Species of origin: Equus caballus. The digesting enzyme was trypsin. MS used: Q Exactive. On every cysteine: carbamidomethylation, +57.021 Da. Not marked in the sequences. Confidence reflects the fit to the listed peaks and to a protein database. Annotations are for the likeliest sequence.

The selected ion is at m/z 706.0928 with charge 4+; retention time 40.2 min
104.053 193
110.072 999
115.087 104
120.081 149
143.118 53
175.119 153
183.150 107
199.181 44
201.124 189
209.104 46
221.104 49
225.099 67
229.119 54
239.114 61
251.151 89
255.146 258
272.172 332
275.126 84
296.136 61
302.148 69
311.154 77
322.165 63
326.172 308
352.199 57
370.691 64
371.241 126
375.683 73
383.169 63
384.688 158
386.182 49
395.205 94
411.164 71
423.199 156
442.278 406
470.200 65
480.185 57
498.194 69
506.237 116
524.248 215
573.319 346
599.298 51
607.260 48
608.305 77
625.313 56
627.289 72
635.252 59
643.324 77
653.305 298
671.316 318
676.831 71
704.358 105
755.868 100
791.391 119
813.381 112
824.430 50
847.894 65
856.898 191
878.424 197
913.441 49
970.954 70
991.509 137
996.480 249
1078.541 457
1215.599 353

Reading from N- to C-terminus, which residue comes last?
The residue is arginine (R).

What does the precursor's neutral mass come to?
Take the m/z, subtract 1.00728, multiply what remains by 4, and you get 2820.342 Da.

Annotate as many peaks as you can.
104.053 (Imm-M) | 110.072 (Imm-H) | 120.081 (Imm-F) | 175.119 (y1) | 201.124 (internal LS) | 209.104 (internal AH) | 221.104 (internal HT-H2O) | 225.099 (internal HS) | 229.119 (internal DI) | 239.114 (internal HT) | 251.151 (internal IH) | 255.146 (y2-NH3) | 272.172 (y2) | 275.126 (internal HH) | 296.136 (internal SAH) | 326.172 (internal PLD) | 352.199 (internal IHT) | 371.241 (y3) | 375.683 (b7-H2O²⁺) | 384.688 (b7²⁺) | 386.182 (internal HTF) | 395.205 (a4) | 411.164 (internal N(+0.98)SAH) | 423.199 (b4) | 442.278 (y4) | 506.237 (b5-H2O) | 524.248 (b5) | 573.319 (y5) | 599.298 (y11-H2O²⁺) | 608.305 (y11²⁺) | 643.324 (a6) | 653.305 (b6-H2O) | 671.316 (b6) | 676.831 (y12²⁺) | 704.358 (y6) | 755.868 (y14²⁺) | 791.391 (y7) | 813.381 (y15²⁺) | 847.894 (y16-H2O²⁺) | 856.898 (y16²⁺) | 878.424 (y8) | 913.441 (y17²⁺) | 970.954 (y18²⁺) | 991.509 (y9) | 996.480 (b9) | 1078.541 (y10) | 1215.599 (y11)

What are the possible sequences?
{"GDIHTFPLDLSN(+0.98)SAHHSLSSMMAVPR": 0.98}

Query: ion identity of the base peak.
The annotation at m/z 110.072 is Imm-H, which stands for the immonium ion of histidine.

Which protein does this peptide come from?
Immunoglobulin heavy constant mu (IGHM, H9GZQ9), residues 177 to 202.

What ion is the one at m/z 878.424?
You are looking at y8 at m/z 878.424, which corresponds to the last 8 residues (SSMMAVPR), charge 1+.